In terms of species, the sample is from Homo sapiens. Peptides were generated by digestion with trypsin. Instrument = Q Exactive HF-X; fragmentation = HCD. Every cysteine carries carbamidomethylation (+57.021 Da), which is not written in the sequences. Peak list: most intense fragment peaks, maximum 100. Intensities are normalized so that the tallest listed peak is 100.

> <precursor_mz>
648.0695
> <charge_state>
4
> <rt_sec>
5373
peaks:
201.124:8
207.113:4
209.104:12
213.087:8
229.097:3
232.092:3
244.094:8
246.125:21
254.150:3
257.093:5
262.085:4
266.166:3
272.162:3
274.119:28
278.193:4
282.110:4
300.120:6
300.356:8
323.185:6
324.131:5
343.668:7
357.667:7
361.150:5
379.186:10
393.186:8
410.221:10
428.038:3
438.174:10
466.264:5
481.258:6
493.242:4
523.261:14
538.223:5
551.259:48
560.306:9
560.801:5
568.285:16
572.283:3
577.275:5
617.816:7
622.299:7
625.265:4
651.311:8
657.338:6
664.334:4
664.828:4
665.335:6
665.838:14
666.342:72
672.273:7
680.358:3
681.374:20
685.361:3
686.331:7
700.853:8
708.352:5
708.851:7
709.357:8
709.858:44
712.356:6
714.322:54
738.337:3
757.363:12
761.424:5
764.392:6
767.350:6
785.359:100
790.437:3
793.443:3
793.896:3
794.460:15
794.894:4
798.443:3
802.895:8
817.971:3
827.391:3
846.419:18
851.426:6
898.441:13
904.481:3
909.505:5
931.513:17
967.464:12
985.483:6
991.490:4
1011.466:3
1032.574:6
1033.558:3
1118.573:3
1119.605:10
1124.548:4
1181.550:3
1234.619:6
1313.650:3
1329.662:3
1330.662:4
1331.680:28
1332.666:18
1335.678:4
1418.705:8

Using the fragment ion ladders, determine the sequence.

The uncharged mass of the precursor at m/z 648.0695 (4+) is 2588.249 Da.

Start at 19.018 (water plus a proton) and follow the y series from the C-terminus:
y? 266.166: +247.148 = a gap of unknown composition
y? 323.185: +57.019 = G
y? 410.221: +87.036 = S
y? 481.258: +71.037 = A
y? 568.285: +87.027 = S
y? 681.374: +113.089 = L/I
y? 794.460: +113.086 = L/I
y? 931.513: +137.053 = H
y? 1032.574: +101.061 = T
y? 1119.605: +87.031 = S
y? 1234.619: +115.014 = D
y? 1331.680: +97.061 = P
y? 1418.705: +87.025 = S
How far from the last y ion to MH+? 1170.55 = a gap of unknown composition

The b series goes from the N-terminus, and its starting value is a proton (1.007):
b2 209.104: +208.097 = a mass that would fit A + H
b3 324.131: +115.027 = D
b? 438.174: +114.043 = a mass that would fit N, or G + G
b? 551.259: +113.085 = L/I
b? 714.322: +163.063 = Y
b? 785.359: +71.037 = A
b? 898.441: +113.082 = L/I
b? 985.483: +87.042 = S

Across the two ladders, b 985.483 to the complement of y 1418.705: 186.08 = W

From these steps alone: [gap 208.097]D[gap 114.043]LYALSWSPDSTHLLSASG[gap 247.148]. Any L could be I.

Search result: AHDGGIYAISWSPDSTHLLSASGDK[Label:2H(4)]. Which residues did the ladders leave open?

- AH: calculated 208.096, observed 208.097
- GG: calculated 114.043, observed 114.043
- DK[Label:2H(4)]: calculated 247.147, observed 247.148
The whole peptide comes to 2588.245 Da, against 2588.249 measured.

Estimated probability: 99%
Marked peaks:
y2 +DK[Label:2H(4)] 266.166
y3 +G 323.185
y4 +S 410.221
y5 +A 481.258
y6 +S 568.285
y7 +L 681.374
y8 +L 794.460
y9 +H 931.513
y9(2+) 466.264
y10 +T 1032.574
y11 +S 1119.605
y11(2+) 560.306
y12 +D 1234.619
y12(2+) 617.816
y13 +P 1331.680
y13(2+) 666.342
y14 +S 1418.705
y14(2+) 709.858
y15(2+) +W 802.895
y16(2+) +S 846.419
b2 +AH 209.104
b3 +D 324.131
b5 +GG 438.174
b6 +I 551.259
b7 +Y 714.322
b7(2+) 357.667
b8 +A 785.359
b8(2+) 393.186
b9 +I 898.441
b10 +S 985.483
b10(2+) 493.242
y7-NH3 664.334
y13-H2O 1313.650
y13-H2O(2+) 657.338
y14-H2O(2+) 700.853
y15-H2O(2+) 793.896
y22-H2O(2+) 1124.548
b8-H2O 767.350
b10-H2O 967.464
b11-H2O(2+) 577.275
a6 523.261
a7 686.331
a8 757.363
int(IS) 201.124
int(PD) 213.087
int(SW-CO) 246.125
int(AIS-H2O) 254.150
int(AIS) 272.162
int(SW) 274.119
int(SPD-H2O) 282.110
int(SPD) 300.120
int(SWS) 361.150
int(PDSTH) 538.223
int(PDSTHL) 651.311